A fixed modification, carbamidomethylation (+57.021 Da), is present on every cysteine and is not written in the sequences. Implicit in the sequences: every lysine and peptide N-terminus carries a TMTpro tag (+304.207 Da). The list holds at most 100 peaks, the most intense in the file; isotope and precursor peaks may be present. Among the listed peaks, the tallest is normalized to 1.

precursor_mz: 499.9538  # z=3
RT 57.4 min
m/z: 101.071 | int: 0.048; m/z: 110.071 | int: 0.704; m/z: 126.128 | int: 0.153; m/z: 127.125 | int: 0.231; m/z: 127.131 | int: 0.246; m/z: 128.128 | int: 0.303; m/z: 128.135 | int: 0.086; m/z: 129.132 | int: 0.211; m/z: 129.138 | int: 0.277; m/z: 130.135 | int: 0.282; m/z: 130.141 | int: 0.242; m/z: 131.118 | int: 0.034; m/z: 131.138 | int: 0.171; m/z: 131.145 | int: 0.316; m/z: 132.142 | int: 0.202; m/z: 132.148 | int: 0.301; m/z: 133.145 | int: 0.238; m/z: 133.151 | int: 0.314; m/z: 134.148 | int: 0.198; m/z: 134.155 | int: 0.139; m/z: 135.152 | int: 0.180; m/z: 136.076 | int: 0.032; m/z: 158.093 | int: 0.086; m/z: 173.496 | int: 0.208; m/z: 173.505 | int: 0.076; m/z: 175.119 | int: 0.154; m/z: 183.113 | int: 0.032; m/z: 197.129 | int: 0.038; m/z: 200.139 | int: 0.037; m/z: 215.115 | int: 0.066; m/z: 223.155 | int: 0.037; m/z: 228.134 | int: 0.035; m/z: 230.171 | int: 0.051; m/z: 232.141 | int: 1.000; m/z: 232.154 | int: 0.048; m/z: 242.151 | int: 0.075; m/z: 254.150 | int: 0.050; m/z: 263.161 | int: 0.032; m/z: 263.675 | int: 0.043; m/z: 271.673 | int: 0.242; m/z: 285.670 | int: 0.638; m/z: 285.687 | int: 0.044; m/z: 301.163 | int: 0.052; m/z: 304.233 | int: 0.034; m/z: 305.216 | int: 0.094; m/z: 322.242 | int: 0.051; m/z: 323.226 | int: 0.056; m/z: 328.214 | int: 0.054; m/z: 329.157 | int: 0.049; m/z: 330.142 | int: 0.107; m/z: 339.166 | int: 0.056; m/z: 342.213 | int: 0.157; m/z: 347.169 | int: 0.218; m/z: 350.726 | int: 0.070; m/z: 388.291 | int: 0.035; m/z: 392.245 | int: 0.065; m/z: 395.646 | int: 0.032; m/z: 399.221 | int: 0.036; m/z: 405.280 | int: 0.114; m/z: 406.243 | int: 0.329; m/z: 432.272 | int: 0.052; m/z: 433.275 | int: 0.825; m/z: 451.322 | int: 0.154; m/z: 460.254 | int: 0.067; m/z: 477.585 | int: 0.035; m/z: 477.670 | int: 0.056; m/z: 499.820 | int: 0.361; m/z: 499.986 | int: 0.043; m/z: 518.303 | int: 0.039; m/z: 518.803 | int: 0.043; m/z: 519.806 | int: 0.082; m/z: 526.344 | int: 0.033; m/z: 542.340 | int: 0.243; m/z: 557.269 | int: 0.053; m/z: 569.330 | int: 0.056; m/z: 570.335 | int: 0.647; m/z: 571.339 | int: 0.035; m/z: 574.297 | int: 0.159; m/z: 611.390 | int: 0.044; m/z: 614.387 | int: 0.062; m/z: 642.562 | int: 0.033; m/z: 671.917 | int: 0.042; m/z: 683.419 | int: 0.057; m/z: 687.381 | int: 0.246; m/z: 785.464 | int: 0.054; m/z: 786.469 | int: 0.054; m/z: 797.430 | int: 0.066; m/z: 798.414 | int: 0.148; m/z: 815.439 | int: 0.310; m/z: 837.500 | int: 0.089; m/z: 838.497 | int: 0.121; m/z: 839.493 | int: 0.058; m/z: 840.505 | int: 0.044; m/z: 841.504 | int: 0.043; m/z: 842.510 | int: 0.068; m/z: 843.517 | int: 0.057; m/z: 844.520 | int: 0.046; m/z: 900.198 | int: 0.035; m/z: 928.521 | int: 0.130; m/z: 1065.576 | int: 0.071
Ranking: {"QHIQINLN(deam)GR": "99%"}
Calculated monoisotopic mass: 1496.8384 Da | Precursor mass error: +0.8 ppm | Protein: RNA N(6)-adenosine-methyltransferase METTL16 (Mettl16, Q9CQG2) | Position in protein: 32-41 | Species: Mus musculus
What each peak is: y2 (232.141); b1 (433.275); immonium H (110.071); b2 (570.335); b2++ (285.670); b4++ (406.243); reporter ion (131.145); reporter ion (133.151); y7 (815.439); reporter ion (128.128); reporter ion (132.148); reporter ion (130.135); reporter ion (129.138); reporter ion (127.131); y6 (687.381); a2 (542.340); reporter ion (130.141); reporter ion (133.145); reporter ion (127.125); y3 (347.169); reporter ion (129.132); reporter ion (132.142); reporter ion (134.148); reporter ion (135.152); reporter ion (131.138); y5 (574.297); b3++ (342.213); y1 (175.119); reporter ion (126.128); y7-NH3 (798.414); reporter ion (134.155); y8 (928.521); a1 (405.280); y3-NH3 (330.142); tag ion (305.216); y1-NH3 (158.093); reporter ion (128.135); b6++ (519.806); internal-IQ (242.151); y9 (1065.576); y4 (460.254); y2-NH3 (215.115); b3 (683.419); y5-NH3 (557.269); y3-H2O (329.157); immonium Q (101.071); internal-IN-CO (200.139); internal-IN (228.134); b2 isotope (571.339)

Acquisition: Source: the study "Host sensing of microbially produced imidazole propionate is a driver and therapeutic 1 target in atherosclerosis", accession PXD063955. The sample was prepared from Mus musculus. The digest was prepared with trypsin. MS2 spectra: HCD, acquired on Orbitrap Fusion.